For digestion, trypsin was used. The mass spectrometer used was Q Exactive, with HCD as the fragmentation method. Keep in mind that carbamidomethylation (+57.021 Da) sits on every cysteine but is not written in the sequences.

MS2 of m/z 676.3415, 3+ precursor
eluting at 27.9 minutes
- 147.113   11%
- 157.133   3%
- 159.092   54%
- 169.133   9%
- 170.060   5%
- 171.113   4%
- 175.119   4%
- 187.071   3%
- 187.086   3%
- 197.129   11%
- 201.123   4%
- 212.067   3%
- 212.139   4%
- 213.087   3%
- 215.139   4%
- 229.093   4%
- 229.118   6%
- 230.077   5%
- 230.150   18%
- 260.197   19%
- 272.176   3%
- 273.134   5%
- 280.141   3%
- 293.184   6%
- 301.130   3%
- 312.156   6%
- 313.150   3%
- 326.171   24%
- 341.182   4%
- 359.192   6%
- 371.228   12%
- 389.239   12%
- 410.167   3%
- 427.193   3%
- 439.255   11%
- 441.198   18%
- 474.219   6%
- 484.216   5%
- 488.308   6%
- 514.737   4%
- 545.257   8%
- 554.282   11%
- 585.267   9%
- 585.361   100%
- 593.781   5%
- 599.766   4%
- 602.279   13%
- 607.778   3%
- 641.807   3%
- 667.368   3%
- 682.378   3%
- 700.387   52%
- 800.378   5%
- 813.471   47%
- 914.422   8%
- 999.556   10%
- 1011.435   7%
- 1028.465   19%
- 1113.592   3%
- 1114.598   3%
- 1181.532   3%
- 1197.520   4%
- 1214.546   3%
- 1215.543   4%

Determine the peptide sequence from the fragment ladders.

Precursor (3+) at m/z 676.3415: neutral mass 2026.003 Da.

y series (read from the C-terminus; start 19.018, water plus a proton):
y1 147.113: +128.095 = K
y2 260.197: +113.084 = L/I
y3 389.239: +129.042 = E
y4 488.308: +99.069 = V
y5 585.361: +97.053 = P
y6 700.387: +115.026 = D
y7 813.471: +113.084 = L/I
y8 999.556: +186.085 = W
y9 1113.592: +114.036 = N
Gap from the last y ion to MH+: 913.42 = a gap, left open

Start at 1.007 (a proton) and follow the b series from the N-terminus:
b2 230.150: +229.143 = a gap (could be K + T, in either order)
b3 359.192: +129.042 = E
b4 474.219: +115.027 = D
b5 545.257: +71.038 = A
b6 602.279: +57.022 = G
b8 800.378: +198.099 = a gap (could be P + T, in either order)
b9 914.422: +114.044 = N
b10 1028.465: +114.043 = N
b11 1214.546: +186.081 = W

The steps fix [229.143 Da]EDAG[198.099 Da]NNWLDPVELK, where a mass stands for residues that they leave open. L is written for L/I.

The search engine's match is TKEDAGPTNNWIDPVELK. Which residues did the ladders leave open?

Gap 229.143 -> TK (229.143)
Gap 198.099 -> PT (198.100)
Its calculated mass is 2026.001 Da, and the precursor gives 2026.003.

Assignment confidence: 99%
Marked peaks: y_1 147.113, immonium W 159.092, internal-PV-28 169.133, internal-DA 187.071, internal-PV 197.129, internal-ID-28 201.123, b_2-18 212.139, internal-DP 213.087, internal-NN 229.093, internal-ID 229.118, b_2 230.150, y_2 260.197, b_5(2+) 273.134, y_5(2+) 293.184, internal-NW 301.130, internal-DPV 312.156, internal-PTN 313.150, internal-IDP 326.171, b_3-18 341.182, b_3 359.192, y_3-18 371.228, y_3 389.239, internal-PTNN 427.193, internal-PVEL 439.255, internal-DPVE 441.198, b_4 474.219, y_4 488.308, b_10(2+) 514.737, b_5 545.257, y_5 585.361, b_6 602.279, b_11(2+) 607.778, y_6-18 682.378, y_6 700.387, b_8 800.378, y_7 813.471, b_9 914.422, y_8 999.556, b_10-17 1011.435, b_10 1028.465, y_9 1113.592, y_9+i 1114.598, b_11-17 1197.520, b_11 1214.546, b_11+i 1215.543